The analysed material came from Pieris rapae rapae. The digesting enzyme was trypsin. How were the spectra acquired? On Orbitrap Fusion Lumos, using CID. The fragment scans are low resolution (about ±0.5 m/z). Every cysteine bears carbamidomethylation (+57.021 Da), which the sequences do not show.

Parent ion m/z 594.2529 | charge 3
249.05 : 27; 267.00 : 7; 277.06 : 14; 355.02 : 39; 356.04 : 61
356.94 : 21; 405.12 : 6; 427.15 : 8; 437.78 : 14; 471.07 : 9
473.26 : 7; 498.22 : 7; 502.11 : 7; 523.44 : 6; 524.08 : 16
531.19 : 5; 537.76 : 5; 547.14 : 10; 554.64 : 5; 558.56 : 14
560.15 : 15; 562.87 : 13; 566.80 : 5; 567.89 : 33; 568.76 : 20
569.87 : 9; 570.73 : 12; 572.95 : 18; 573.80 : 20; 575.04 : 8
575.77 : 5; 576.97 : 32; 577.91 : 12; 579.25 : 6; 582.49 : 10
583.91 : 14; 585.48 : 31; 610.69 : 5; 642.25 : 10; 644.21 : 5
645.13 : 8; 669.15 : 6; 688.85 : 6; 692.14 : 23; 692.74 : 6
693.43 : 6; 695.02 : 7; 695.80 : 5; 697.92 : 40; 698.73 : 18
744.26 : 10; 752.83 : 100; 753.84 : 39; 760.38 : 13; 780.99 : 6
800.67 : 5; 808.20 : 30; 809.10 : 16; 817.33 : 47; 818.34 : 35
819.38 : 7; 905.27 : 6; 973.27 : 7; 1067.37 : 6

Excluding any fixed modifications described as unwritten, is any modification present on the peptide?
Yes, list oxidation on M10.

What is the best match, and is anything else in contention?
FEDNHACVYM(+15.99)GFFK
Certainty: 99%

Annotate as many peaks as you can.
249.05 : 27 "a2"; 267.00 : 7 "none"; 277.06 : 14 "b2"; 355.02 : 39 "none"; 356.04 : 61 "none"
356.94 : 21 "none"; 405.12 : 6 "none"; 427.15 : 8 "none"; 437.78 : 14 "b7^2+"; 471.07 : 9 "none"
473.26 : 7 "none"; 498.22 : 7 "y4"; 502.11 : 7 "none"; 523.44 : 6 "none"; 524.08 : 16 "none"
531.19 : 5 "none"; 537.76 : 5 "none"; 547.14 : 10 "none"; 554.64 : 5 "none"; 558.56 : 14 "none"
560.15 : 15 "none"; 562.87 : 13 "none"; 566.80 : 5 "none"; 567.89 : 33 "none"; 568.76 : 20 "none"
569.87 : 9 "none"; 570.73 : 12 "none"; 572.95 : 18 "none"; 573.80 : 20 "none"; 575.04 : 8 "none"
575.77 : 5 "none"; 576.97 : 32 "none"; 577.91 : 12 "none"; 579.25 : 6 "none"; 582.49 : 10 "none"
583.91 : 14 "none"; 585.48 : 31 "none"; 610.69 : 5 "none"; 642.25 : 10 "b10^2+"; 644.21 : 5 "none"
645.13 : 8 "y5"; 669.15 : 6 "none"; 688.85 : 6 "none"; 692.14 : 23 "none"; 692.74 : 6 "none"
693.43 : 6 "none"; 695.02 : 7 "none"; 695.80 : 5 "none"; 697.92 : 40 "none"; 698.73 : 18 "none"
744.26 : 10 "none"; 752.83 : 100 "y12^2+"; 753.84 : 39 "none"; 760.38 : 13 "none"; 780.99 : 6 "none"
800.67 : 5 "none"; 808.20 : 30 "none"; 809.10 : 16 "none"; 817.33 : 47 "y13^2+"; 818.34 : 35 "none"
819.38 : 7 "none"; 905.27 : 6 "none"; 973.27 : 7 "b8"; 1067.37 : 6 "y8"

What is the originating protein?
Uncharacterized protein (PIBRA_LOCUS9432, A0A9P0TKD3, Pieris brassicae), residues 537 to 550 (not unique: other genes encoding it, 1).

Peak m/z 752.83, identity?
The ion observed at m/z 752.83 is y12^2+. It represents the last 12 residues (DNHACVYMGFFK), charge 2+.

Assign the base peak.
m/z 752.83: y12^2+, the last 12 residues (DNHACVYMGFFK), charge 2+.